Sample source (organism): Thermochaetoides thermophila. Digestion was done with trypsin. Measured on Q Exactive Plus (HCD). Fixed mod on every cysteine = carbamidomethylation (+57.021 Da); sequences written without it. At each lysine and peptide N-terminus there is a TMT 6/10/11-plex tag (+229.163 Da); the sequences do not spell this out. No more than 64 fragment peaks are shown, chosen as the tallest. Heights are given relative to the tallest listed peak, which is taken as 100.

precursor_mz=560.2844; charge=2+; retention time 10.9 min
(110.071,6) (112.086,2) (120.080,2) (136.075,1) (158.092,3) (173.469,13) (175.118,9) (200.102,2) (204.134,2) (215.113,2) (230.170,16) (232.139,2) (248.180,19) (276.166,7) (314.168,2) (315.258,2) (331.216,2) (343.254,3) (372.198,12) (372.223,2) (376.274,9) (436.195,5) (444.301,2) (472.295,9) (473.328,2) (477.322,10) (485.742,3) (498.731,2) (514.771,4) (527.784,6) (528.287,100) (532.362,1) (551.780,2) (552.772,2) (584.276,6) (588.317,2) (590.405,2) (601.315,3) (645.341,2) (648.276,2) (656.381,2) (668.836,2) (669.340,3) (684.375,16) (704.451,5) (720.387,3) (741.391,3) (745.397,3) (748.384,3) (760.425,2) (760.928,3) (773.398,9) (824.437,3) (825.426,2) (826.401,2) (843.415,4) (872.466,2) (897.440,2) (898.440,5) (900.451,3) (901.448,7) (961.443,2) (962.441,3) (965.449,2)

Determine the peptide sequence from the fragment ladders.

The precursor, m/z 560.2844 with charge state 2+, has neutral mass 1118.554 Da.

y series from the C-terminal end, starting value H2O + H+ (19.018):
y1 175.118: +156.100 = R
y2 232.139: +57.021 = G
y4 436.195: +204.056 = tentatively G + M(+15.99), order unknown
y6 648.276: +212.081 = tentatively D + P, order unknown
Step from the last y ion to MH+: 471.29 = tentatively E + L/I, after taking off the terminal +229.16, order unknown

Starting from a proton (1.007), the b series reads from the N-terminus:
b1 343.254: +342.247 = L/I with the terminal +229.16
b2 472.295: +129.041 = E
b4 684.375: +212.080 = tentatively D + P, order unknown
b5 741.391: +57.016 = G
Gap between the last b ion and the whole peptide (MH+, less water): 360.16 = a gap that this step does not resolve

Given the precursor mass, the b ion at 741.391 and the y ion at 232.139 break bonds that are 147.04 apart: M(+15.99)

Together the steps give LE<gap 212.080>GM(+15.99)GR, with each open stretch written as its mass. Any L could be I.

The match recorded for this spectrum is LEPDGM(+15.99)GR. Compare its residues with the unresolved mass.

212.080 Da is PD, whose residues add up to 212.080.
Its calculated mass is 1118.559 Da, and the precursor gives 1118.554.

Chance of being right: 99%
Peak annotations:
precursor-CH4SO^2: 528.287
cleaved tag: 230.170
b4: 684.375
y4-CH4SO: 372.198
b2: 472.295
y1: 175.118
y6-CH4SO: 584.276
y4: 436.195
b1: 343.254
b5: 741.391
y1-NH3: 158.092
b6-CH4SO: 824.437
y2: 232.139
a4: 656.381
a1: 315.258
a2: 444.301
y6: 648.276
Imm-R-NH3: 112.086
y2-NH3: 215.113